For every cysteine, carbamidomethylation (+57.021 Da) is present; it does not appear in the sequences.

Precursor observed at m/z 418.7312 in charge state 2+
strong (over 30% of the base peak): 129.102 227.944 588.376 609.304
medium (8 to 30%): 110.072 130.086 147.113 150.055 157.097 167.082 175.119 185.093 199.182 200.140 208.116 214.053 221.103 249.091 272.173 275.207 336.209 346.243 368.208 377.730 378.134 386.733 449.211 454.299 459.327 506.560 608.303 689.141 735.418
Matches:
- TM[+15.9949]ELAKK: 99%
Modified residues: oxidation on M2
Calculated mass: 835.4473 Da
Measured neutral mass: 835.448 Da
Specificity: one end was not made by the enzyme
Order not fixed by the main ion series: none
Marked peaks: 129.102 [y1-18], 588.376 [y5], 147.113 [y1], 185.093 [b2-64], 130.086 [y1-17], 249.091 [b2], 378.134 [b3], 459.327 [y4], 386.733 [precursor-64^2], 275.207 [y2], 346.243 [y3], 735.418 [y6], 336.209 [y6-64^2], 368.208 [y6^2]

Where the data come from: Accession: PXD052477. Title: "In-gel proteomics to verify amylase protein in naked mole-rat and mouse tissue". Species in the dataset: Mus musculus and Heterocephalus glaber. Sample details: extract: in-gel tryptic digest. Enzymatic digestion was performed using trypsin. MS/MS on Orbitrap Exploris 480, fragmentation by HCD.